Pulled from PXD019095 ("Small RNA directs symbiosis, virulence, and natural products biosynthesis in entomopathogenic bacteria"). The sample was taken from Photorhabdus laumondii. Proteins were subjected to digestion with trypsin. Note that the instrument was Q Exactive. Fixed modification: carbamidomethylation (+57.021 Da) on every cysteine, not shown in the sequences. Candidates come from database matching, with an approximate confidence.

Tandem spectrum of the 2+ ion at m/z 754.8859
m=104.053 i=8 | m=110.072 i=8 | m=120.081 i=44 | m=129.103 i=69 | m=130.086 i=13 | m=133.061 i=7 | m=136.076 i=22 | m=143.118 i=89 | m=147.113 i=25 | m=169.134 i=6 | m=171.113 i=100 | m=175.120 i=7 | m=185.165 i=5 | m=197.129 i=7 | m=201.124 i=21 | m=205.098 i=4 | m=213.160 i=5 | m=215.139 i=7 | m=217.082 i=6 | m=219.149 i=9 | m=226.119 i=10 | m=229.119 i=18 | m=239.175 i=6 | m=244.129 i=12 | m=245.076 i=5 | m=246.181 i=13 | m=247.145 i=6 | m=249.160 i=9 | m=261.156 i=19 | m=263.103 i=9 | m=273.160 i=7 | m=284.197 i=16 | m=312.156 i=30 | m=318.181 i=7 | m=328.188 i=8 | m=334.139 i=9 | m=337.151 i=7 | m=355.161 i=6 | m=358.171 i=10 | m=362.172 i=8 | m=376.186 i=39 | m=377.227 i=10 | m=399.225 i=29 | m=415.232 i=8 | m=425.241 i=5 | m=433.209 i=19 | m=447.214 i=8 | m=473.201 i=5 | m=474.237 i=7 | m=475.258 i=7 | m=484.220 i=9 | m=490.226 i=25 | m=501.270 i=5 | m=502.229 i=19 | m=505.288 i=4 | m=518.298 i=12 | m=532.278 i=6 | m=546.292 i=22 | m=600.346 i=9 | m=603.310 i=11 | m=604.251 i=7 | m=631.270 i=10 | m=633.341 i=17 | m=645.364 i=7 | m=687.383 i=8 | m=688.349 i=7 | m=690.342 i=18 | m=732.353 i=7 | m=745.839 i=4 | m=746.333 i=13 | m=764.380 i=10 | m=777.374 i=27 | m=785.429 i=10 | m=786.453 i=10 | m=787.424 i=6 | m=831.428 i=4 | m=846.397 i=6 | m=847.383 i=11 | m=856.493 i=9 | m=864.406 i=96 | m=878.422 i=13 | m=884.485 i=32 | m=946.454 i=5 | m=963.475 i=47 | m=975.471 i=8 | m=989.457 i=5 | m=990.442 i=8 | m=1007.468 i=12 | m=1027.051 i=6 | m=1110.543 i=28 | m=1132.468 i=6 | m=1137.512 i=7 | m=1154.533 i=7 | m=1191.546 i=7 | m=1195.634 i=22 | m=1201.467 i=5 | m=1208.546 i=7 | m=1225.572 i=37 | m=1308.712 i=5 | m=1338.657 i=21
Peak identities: 133.061 is y1 | 261.156 is y2 | 376.186 is y3 | 490.226 is y4 | 603.310 is y5 | 690.342 is y6 | 777.374 is y7 | 864.406 is y8 | 963.475 is y9 | 1110.543 is y10 | 1225.572 is y11 | 1338.657 is y12 | 171.113 is b2 | 284.197 is b3 | 399.225 is b4 | 546.292 is b5 | 645.364 is b6 | 244.129 is y2-NH3 | 358.171 is y3-H2O | 473.201 is y4-NH3 | 846.397 is y8-H2O | 847.383 is y8-NH3 | 946.454 is y9-NH3 | 1208.546 is y11-NH3 | 143.118 is a2 | 518.298 is a5 | 185.165 is internal-VL-CO | 201.124 is internal-SL | 213.160 is internal-VL | 219.149 is internal-FV-CO | 229.119 is internal-LD | 247.145 is internal-FV | 263.103 is internal-DF | 328.188 is internal-VLD | 362.172 is internal-DFV | 475.258 is internal-VLDF | 120.081 is imm. F
Suggested sequence: AVLDFVSSSLNDKN [99%]
Calculated monoisotopic mass: 1507.7518 Da | Precursor mass error: +3.6 ppm | Bonds covered: 12 of 13 | Organism: Photorhabdus laumondii | Precursor neutral mass: 1507.757 Da | Residues whose order the peaks leave open: A1-V2